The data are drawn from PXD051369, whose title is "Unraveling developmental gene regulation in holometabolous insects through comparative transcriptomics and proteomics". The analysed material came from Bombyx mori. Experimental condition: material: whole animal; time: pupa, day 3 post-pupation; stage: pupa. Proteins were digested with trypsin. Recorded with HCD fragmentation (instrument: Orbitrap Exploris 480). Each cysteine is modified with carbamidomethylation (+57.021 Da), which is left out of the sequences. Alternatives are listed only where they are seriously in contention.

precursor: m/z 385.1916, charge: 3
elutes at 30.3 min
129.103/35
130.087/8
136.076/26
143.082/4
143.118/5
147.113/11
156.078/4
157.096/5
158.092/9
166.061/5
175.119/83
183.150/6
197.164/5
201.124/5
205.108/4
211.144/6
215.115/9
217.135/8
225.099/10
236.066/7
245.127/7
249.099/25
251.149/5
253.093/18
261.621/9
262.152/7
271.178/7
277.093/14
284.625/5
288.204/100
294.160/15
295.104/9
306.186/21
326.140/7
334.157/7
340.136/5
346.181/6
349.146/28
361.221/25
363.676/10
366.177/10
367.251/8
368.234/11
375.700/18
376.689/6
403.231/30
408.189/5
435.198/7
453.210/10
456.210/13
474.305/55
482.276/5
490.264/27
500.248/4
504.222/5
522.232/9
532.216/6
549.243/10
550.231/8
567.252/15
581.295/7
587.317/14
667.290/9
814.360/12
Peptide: LDHSNPSDLR (confidence 0.99)
Theoretical neutral mass: 1152.5523 Da
Cleavages seen: 7 of 9
Protein match: Serine protease K12H4.7 (A0A8R2QY60)
Organism: Bombyx mori
Neutral mass: 1152.553 Da
Fragment matches:
y1-NH3 158.092
y1 175.119
a2 201.124
y2-NH3 271.178
y2 288.204
y5^2+ 294.160
b3 366.177
y3 403.231
b4-H2O 435.198
b4 453.210
y4 490.264
b5-H2O 549.243
b5-NH3 550.231
b5 567.252
y5 587.317